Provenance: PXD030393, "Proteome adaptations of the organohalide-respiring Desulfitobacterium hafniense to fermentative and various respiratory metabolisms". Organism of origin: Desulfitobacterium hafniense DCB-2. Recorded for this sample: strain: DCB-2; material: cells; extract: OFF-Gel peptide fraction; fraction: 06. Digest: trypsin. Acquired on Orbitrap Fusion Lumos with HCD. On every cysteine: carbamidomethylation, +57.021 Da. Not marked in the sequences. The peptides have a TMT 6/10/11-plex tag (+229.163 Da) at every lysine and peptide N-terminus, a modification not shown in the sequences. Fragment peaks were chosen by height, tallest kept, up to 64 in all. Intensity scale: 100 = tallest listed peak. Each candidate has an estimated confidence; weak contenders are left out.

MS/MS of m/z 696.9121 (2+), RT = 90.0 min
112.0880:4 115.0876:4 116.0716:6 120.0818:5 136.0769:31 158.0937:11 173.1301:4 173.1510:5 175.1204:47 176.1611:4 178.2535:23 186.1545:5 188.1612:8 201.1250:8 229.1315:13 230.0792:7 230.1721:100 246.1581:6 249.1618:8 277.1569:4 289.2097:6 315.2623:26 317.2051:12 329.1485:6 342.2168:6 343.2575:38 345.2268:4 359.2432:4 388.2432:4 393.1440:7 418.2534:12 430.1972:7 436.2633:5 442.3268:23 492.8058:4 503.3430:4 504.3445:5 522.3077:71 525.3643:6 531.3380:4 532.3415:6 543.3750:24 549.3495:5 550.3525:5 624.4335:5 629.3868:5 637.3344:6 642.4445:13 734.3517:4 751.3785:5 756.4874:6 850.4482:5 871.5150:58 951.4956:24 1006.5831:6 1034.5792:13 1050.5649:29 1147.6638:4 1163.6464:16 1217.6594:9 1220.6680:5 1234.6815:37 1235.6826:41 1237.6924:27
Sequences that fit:
1. IVTVNDYLAR	99%
Modified residues: only the fixed ones | Chemical formula: C60[13C]4H106N15[15N]O18 | Calculated mass: 1391.7976 Da | Intensity explained: 70% | Bonds covered: 9 of 9 | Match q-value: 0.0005 | Protein match: Protein translocase subunit SecA (secA, Q24MT3) | Position in protein: 125-134 | Protein's organism: Desulfitobacterium hafniense | Peptide ends: one end was not made by the enzyme | Residues the ladder does not order: none
Interpreted peaks: 175.1204 = y1, 246.1581 = y2, 359.2432 = y3, 522.3077 = y4, 637.3344 = y5, 751.3785 = y6, 850.4482 = y7, 951.4956 = y8, 1050.5649 = y9, 343.2575 = b1, 442.3268 = b2, 543.3750 = b3, 642.4445 = b4, 756.4874 = b5, 871.5150 = b6, 1034.5792 = b7, 1147.6638 = b8, 158.0937 = y1-NH3, 229.1315 = y2-NH3, 342.2168 = y3-NH3, 734.3517 = y6-NH3, 525.3643 = b3-H2O, 624.4335 = b4-H2O, 315.2623 = a1, 1006.5831 = a7, 173.1301 = internal VT-CO, 201.1250 = internal VT, 230.0792 = internal ND, 249.1618 = internal YL-CO, 277.1569 = internal YL, 329.1485 = internal VND, 393.1440 = internal NDY, 430.1972 = internal TVND, 112.0880 = immonium R-NH3, 136.0769 = immonium Y, 230.1721 = whole tag